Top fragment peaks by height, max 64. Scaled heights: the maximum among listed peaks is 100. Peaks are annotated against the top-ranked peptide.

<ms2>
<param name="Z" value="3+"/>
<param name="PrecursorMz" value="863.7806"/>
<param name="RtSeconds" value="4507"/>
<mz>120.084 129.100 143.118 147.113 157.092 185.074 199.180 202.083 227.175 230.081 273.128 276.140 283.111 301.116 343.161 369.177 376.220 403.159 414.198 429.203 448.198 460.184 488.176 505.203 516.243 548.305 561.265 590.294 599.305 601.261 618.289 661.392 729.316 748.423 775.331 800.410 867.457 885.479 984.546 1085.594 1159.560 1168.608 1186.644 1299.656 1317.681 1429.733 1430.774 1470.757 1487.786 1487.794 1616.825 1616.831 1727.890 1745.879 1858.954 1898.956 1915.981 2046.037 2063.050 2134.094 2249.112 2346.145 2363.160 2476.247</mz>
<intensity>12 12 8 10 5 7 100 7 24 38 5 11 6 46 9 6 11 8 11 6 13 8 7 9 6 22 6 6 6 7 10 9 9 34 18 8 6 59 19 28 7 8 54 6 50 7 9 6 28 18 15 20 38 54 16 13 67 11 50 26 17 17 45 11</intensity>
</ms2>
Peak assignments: y1 at 147.113 | y3 at 376.220 | y5 at 548.305 | y6 at 661.392 | y7 at 748.423 | y8 at 885.479 | y9 at 984.546 | y10 at 1085.594 | y11 at 1186.644 | y12 at 1317.681 | y13 at 1430.774 | y14 at 1487.786 | y15 at 1616.831 | y16 at 1745.879 | y17 at 1858.954 | y18 at 1915.981 | y19 at 2063.050 | y20 at 2134.094 | y21 at 2249.112 | y22 at 2363.160 | y23 at 2476.247 | b2 at 227.175 | b11 at 1159.560 | y8-H2O at 867.457 | y12-H2O at 1299.656 | y14-NH3 at 1470.757 | y15-NH3 2+ at 800.410 | y18-NH3 at 1898.956 | y19-NH3 at 2046.037 | y22-NH3 at 2346.145 | a2 at 199.180 | NN(+0.98)A internal at 301.116 | INN(+0.98) internal at 343.161 | INN(+0.98)A internal at 414.198
First choice: IINN(+0.98)AFGIEEGLMTTVHSITATQK (prob. 45%) / IIN(+0.98)NAFGIEEGLMTTVHSITATQK (prob. 45%)
Too few site-determining ions to place the modification firmly.
Measured neutral mass: 2588.320 Da

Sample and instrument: Cleaved with trypsin.